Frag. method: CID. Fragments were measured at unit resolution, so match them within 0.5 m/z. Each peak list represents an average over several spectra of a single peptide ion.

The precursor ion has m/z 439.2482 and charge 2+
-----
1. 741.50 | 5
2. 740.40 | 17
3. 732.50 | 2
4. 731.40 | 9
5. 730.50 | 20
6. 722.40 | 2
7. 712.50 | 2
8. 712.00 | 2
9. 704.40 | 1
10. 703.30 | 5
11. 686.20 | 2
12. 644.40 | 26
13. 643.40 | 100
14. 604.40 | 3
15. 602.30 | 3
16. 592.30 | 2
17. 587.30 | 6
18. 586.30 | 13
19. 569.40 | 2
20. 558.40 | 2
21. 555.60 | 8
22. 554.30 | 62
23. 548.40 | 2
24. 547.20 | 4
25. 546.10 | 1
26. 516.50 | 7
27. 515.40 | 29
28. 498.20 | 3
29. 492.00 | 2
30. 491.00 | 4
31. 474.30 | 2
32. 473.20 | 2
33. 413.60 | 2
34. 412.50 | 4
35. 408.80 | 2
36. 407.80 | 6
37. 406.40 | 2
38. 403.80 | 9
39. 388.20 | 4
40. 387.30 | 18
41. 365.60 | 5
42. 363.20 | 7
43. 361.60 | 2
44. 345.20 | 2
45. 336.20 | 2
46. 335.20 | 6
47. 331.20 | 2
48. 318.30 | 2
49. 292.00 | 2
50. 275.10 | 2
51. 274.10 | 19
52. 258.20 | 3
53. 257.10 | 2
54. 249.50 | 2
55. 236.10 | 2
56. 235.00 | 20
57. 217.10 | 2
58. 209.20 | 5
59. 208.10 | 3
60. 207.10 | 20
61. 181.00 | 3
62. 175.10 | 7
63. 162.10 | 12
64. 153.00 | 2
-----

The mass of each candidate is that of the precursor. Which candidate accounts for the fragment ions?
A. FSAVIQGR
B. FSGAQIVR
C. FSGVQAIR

The answer is B. The b and y ions that match come to 7 for A, 15 for B and 8 for C.

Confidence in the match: 99%
Peak labels:
- y1, 175.10
- y3, 387.30
- y4, 515.40
- y6, 643.40
- y7, 730.50
- b2, 235.00
- b3, 292.00
- b4, 363.20
- b6, 604.40
- b7, 703.30
- y2-NH3, 257.10
- y7-H2O, 712.50
- b5-H2O, 473.20
- a2, 207.10
- a4, 335.20
- y2 or b3-H2O, 274.10
- y5 or b6-H2O, 586.30
- y3 isotope, 388.20
- y4 isotope, 516.50
- y6 isotope, 644.40
- b7 isotope, 704.40
- y7 isotope, 731.40